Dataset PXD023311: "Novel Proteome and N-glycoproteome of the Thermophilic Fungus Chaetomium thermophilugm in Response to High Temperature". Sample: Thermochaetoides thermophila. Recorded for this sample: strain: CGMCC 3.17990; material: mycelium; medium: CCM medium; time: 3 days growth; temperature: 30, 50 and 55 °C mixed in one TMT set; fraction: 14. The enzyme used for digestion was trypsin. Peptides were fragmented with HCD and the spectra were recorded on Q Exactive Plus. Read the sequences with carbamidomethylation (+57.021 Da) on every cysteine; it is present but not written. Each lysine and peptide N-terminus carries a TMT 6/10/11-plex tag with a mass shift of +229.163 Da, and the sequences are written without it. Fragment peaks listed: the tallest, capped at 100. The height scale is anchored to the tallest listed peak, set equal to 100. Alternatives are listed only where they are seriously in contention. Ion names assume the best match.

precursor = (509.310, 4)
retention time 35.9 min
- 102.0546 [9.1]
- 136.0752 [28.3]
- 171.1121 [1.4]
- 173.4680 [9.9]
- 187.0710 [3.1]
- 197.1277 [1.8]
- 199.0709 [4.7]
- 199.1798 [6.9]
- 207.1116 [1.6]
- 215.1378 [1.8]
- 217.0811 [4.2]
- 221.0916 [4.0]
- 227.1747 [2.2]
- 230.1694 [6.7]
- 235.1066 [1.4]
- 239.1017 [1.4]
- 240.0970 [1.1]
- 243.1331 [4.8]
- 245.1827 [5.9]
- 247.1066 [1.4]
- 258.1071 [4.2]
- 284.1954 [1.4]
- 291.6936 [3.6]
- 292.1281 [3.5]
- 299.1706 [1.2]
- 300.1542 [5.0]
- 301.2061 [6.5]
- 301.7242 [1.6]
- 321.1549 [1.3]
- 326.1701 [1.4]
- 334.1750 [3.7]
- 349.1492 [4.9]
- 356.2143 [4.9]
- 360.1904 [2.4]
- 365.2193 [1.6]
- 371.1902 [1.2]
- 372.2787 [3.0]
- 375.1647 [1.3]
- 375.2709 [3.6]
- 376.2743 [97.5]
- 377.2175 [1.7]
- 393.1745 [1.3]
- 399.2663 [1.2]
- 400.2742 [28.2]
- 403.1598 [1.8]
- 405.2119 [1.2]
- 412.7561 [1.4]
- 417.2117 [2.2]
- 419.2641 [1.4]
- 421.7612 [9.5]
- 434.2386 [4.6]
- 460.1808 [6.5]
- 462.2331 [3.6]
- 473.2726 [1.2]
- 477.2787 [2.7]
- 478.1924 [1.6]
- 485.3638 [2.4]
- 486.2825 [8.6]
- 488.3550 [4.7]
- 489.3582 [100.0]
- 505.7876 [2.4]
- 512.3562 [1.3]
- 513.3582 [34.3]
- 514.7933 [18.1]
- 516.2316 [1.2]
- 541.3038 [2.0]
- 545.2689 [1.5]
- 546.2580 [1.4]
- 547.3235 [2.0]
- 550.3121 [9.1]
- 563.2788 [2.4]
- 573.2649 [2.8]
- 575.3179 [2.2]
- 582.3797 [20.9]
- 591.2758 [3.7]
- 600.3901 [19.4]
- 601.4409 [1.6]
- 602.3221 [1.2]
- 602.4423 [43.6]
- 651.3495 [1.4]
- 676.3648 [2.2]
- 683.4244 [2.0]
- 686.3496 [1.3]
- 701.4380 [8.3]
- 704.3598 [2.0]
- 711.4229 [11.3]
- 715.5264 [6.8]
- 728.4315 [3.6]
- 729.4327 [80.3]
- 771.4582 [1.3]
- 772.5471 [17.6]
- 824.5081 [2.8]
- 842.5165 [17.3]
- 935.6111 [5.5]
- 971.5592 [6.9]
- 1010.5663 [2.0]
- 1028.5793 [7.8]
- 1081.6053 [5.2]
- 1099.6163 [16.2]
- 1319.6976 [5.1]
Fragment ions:
* 376.2743 = y1 +K
* 489.3582 = y2 +I
* 245.1827 = y2++
* 602.4423 = y3 +L
* 301.7242 = y3++
* 715.5264 = y4 +L
* 772.5471 = y5 +G
* 935.6111 = y6 +Y
* 301.2061 = b1 +A
* 400.2742 = b2 +V
* 513.3582 = b3 +I
* 600.3901 = b4 +S
* 729.4327 = b5 +E
* 842.5165 = b6 +L
* 971.5592 = b7 +E
* 1028.5793 = b8 +G
* 1099.6163 = b9 +A
* 1319.6976 = b11 +YG
* 582.3797 = b4-H2O
* 711.4229 = b5-H2O
* 824.5081 = b6-H2O
* 1010.5663 = b8-H2O
* 1081.6053 = b9-H2O
* 372.2787 = a2
* 485.3638 = a3
* 701.4380 = a5
* 171.1121 = GL internal
* 187.0710 = EG internal
* 199.0709 = SE-H2O internal
* 199.1798 = LL-CO internal
* 207.1116 = AY-CO internal
* 215.1378 = EL-CO internal
* 217.0811 = SE internal
* 221.0916 = YG internal
* 227.1747 = LL internal
* 235.1066 = AY internal
* 240.0970 = EGA-H2O internal
* 243.1331 = EL internal
* 258.1071 = EGA internal
* 284.1954 = GLL internal
* 292.1281 = GAY internal
* 300.1542 = LEG internal
* 334.1750 = YGL internal
* 349.1492 = GAYG internal
* 371.1902 = LEGA internal
* 405.2119 = AYGL internal
* 102.0546 = imm(E)
* 136.0752 = imm(Y)
* 230.1694 = cleaved tag
Leading candidate: AVISELEGAYGLLIK - almost certain, 99%
PTMs: only the fixed ones; Theoretical neutral mass: 2033.2178 Da; Explained intensity: 81%; Cleavages seen: 14 of 14; Species: Chaetomium thermophilum; Stretches of unproven order: none